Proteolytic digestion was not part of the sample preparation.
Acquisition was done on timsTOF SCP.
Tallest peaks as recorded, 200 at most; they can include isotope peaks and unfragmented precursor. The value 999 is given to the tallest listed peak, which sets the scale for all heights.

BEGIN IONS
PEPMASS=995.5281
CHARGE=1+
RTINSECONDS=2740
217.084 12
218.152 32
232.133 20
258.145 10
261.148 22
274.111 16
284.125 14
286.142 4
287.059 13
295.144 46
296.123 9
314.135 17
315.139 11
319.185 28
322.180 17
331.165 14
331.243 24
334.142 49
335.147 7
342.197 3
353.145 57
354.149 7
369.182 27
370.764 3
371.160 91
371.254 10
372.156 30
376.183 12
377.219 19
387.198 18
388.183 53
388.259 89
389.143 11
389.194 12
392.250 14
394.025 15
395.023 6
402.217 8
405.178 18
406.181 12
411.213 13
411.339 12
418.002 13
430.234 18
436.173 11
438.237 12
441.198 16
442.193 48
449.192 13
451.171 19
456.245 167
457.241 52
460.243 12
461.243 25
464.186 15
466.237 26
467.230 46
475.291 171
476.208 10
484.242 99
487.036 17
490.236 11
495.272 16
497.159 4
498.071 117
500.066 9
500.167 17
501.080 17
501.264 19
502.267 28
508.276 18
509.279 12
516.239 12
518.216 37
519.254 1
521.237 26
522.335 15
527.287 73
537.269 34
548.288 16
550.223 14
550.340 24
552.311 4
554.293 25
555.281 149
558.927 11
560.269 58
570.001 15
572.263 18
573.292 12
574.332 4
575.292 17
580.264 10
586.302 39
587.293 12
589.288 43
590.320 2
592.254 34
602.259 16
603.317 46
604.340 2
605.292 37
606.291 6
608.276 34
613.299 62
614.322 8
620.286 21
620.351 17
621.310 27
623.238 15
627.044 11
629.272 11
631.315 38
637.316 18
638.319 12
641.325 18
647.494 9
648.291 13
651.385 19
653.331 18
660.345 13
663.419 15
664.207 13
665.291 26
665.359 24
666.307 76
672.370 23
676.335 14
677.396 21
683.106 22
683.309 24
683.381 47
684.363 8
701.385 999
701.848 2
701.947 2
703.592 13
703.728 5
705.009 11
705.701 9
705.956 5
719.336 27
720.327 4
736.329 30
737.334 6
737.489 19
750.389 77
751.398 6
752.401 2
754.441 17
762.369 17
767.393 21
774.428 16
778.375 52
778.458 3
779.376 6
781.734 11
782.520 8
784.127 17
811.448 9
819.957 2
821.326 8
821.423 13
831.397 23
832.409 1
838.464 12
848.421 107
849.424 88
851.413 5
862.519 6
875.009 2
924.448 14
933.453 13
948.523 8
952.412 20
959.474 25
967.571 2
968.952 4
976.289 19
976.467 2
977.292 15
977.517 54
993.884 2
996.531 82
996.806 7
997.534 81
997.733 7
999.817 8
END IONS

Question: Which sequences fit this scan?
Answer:
- FFPESGLAK | confident

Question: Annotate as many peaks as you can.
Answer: 218.15 -> y2, 258.15 -> int. SGL, 295.14 -> b2, 296.12 -> int. PES-18, 314.14 -> int. PES, 331.24 -> y3, 371.16 -> int. PESG, 388.26 -> y4, 475.29 -> y5, 484.24 -> int. PESGL, 521.24 -> b4, 555.28 -> int. PESGLA, 586.30 -> y6-18, 587.29 -> y6-17, 604.34 -> y6, 608.28 -> b5, 665.29 -> b6, 683.38 -> y7-18, 684.36 -> y7-17, 701.39 -> y7, 750.39 -> a7, 751.40 -> a7 13C, 752.40 -> a7 13C2, 778.38 -> b7, 779.38 -> b7 13C, 831.40 -> b8-18, 832.41 -> b8-18 13C, 977.52 -> parent-18

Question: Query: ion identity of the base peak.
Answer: At m/z 701.385: y7, corresponding to the last 7 residues (PESGLAK), charge 1+.

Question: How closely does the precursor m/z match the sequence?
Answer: The theoretical m/z is 995.5197, which gives an error of +8.5 ppm.

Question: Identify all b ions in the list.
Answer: b2, b4, b5, b6 and b7.

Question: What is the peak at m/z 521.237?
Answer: m/z 521.237: b4, the first 4 residues (FFPE), charge 1+.